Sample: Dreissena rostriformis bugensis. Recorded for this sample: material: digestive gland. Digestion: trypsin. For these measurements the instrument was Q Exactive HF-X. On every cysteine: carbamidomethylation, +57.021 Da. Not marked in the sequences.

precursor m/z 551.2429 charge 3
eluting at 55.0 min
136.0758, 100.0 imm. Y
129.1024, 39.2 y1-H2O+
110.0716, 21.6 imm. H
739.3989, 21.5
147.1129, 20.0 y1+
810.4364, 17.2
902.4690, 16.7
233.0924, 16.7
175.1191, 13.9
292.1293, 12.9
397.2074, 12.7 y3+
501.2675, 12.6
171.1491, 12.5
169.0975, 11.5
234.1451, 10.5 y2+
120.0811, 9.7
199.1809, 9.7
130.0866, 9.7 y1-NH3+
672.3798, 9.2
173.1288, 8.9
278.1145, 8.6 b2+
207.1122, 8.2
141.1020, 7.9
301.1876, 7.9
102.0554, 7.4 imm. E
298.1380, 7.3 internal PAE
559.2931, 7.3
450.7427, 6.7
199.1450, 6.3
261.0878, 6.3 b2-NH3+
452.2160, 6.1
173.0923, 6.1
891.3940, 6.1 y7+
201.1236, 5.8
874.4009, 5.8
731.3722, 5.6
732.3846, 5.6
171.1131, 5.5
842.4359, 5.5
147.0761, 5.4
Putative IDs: {"YNPAEWHENNYSK": "fairly high"}
Modifications: none | Molecular formula: C74H98N20O24 | Calculated mass: 1650.7063 Da | Explained intensity: 48% | Backbone bonds with an ion: 5 of 12 | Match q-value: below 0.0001 | Residues whose order the peaks leave open: Y1-N2, P3-W6, H7-N10